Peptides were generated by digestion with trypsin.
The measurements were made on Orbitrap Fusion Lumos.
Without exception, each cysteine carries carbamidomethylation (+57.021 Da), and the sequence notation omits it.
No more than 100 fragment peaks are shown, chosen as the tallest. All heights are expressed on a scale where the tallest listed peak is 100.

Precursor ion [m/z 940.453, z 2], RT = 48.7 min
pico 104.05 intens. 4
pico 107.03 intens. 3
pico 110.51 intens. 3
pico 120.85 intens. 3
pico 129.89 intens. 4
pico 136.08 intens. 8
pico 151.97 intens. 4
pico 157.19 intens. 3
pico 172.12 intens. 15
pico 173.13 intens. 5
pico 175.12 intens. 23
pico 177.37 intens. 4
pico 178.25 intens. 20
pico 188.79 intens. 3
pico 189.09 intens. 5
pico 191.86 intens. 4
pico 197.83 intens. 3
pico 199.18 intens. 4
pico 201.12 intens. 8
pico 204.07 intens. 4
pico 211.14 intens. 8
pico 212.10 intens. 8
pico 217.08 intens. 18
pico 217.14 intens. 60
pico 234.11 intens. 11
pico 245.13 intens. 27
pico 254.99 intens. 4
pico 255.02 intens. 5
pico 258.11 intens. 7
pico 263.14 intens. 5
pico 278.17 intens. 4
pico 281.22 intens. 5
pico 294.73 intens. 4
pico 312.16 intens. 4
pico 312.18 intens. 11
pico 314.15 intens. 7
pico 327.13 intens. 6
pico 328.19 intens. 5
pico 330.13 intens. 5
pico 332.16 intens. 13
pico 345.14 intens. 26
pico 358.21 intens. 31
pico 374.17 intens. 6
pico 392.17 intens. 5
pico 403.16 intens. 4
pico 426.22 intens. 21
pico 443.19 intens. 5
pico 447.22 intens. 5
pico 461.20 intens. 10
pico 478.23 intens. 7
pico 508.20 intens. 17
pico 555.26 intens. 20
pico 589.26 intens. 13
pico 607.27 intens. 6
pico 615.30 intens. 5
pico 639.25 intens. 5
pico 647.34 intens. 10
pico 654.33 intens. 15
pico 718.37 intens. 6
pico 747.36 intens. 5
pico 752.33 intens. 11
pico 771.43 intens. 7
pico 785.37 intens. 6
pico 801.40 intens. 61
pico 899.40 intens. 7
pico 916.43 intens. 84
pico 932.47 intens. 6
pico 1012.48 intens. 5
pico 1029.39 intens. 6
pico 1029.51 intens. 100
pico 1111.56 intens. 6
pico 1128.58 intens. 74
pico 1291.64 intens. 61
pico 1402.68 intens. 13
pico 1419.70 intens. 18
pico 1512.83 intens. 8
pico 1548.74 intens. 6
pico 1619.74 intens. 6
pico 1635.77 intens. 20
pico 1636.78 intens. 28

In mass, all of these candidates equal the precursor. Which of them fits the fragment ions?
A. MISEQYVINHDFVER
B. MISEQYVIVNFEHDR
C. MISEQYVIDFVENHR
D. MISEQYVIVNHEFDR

Option C.

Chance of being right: 99%
Assigned peaks:
- immonium M, 104.05
- immonium Y, 136.08
- int IS-CO, 173.13
- y1, 175.12
- int SE-CO, 189.09
- int IS, 201.12
- int SE, 217.08
- a2, 217.14
- b2, 245.13
- int EQ, 258.11
- int YV, 263.14
- y2, 312.18
- b3-H2O, 314.15
- int SEQ-H2O, 327.13
- int VID, 328.19
- b3, 332.16
- int SEQ, 345.14
- y3, 426.22
- b4-H2O, 443.19
- b4, 461.20
- int SEQY, 508.20
- y4, 555.26
- b5, 589.26
- y5, 654.33
- b6, 752.33
- y6, 801.40
- y7-NH3, 899.40
- y7, 916.43
- y8-NH3, 1012.48
- y8, 1029.51
- y9-NH3, 1111.56
- y9, 1128.58
- y10, 1291.64
- y11-NH3, 1402.68
- y11, 1419.70
- y12, 1548.74
- y13, 1635.77
- y13 isotope, 1636.78